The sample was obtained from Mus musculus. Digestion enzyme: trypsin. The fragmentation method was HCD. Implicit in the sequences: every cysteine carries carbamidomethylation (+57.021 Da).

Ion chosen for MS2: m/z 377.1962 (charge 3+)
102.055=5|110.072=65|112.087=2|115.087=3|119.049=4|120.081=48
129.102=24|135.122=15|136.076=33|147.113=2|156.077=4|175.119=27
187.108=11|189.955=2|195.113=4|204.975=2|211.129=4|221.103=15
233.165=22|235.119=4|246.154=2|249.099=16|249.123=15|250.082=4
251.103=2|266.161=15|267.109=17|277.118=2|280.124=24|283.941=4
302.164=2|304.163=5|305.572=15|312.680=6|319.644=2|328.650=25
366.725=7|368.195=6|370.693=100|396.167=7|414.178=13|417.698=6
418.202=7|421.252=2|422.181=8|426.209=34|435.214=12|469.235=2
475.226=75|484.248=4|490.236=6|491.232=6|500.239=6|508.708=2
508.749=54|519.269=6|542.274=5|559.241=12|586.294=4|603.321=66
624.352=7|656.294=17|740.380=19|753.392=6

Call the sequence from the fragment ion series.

A neutral mass of 1128.567 Da follows from the precursor at m/z 377.1962 with charge 3+.

y series | from C-terminus | start H2O + H+ (19.018):
y1 175.119: +156.101 = R
y2 304.163: +129.044 = E
y3 418.202: +114.039 = N
y4 475.226: +57.024 = G
y5 603.321: +128.095 = K
y6 740.380: +137.059 = H
The last y ion falls 389.19 short of MH+, which corresponds to an unread stretch

These singly charged ions give only part of the sequence: <gap 389.19>HKGNER.

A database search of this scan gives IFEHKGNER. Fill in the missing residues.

The gap of 389.19 is IFE, calculated 389.195.
Calculated mass 1128.568 Da; observed 1128.567 Da.

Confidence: almost certain
Labelled peaks: Imm-E 102.06, Imm-H 110.07, Imm-R-NH3 112.09, Imm-F 120.08, y1 175.12, a2 233.17, int(EH-H2O) 249.10, int(FE-CO) 249.12, int(HK) 266.16, int(EH) 267.11, int(FE) 277.12, y5++ 302.16, y2 304.16, y6++ 370.69, int(FEH-H2O) 396.17, int(FEH) 414.18, y3 418.20, y7-H2O++ 426.21, y7++ 435.21, b8-H2O++ 469.24, y4 475.23, y8-NH3++ 500.24, y8++ 508.75, int(FEHK) 542.27, y5-NH3 586.29, y5 603.32, y6 740.38